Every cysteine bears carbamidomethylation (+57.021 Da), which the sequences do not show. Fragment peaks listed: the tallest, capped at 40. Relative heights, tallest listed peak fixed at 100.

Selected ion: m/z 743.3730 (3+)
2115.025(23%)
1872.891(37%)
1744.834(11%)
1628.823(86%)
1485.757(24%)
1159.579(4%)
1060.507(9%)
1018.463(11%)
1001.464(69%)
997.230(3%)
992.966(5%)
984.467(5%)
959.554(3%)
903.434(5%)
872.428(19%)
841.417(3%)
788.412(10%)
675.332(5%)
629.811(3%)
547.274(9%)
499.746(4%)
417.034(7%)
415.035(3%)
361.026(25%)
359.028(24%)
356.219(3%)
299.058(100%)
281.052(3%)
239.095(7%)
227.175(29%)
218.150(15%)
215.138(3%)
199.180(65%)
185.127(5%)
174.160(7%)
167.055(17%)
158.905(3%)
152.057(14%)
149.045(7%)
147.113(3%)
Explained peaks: 1001.46 is y_17++; 199.18 is a_2; 1872.89 is y_16; 227.18 is b_2; 2115.03 is y_18; 872.43 is y_15++; 218.15 is y_2; 1018.46 is y_9; 788.41 is y_7; 547.27 is y_5; 992.97 is y_17-NH3++; 675.33 is y_6; 903.43 is y_8; 499.75 is b_8++; 147.11 is y_1; 356.22 is b_3; 841.42 is b_14++
ID: LLEENN(deam)RQLVDDLQAEEAK
Confidence: 45%
Runners-up: LLEEN(deam)NRQLVDDLQAEEAK (35%); LLEENNRQ(deam)LVDDLQAEEAK (20%)
The peaks do not settle the modification site.
Organism: Caenorhabditis elegans

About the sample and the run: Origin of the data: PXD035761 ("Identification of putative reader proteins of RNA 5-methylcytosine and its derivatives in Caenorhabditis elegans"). This one is from Caenorhabditis elegans. Conditions of this sample: material: whole worm lysate, RNA bait pulldown; time: gravid adult; medium: NGM plates with E. coli HB101. Proteins were proteolysed with trypsin. Data were collected on Q Exactive. The peak lists were processed by MaxQuant, which moves fragments of known charge to their 1+ m/z.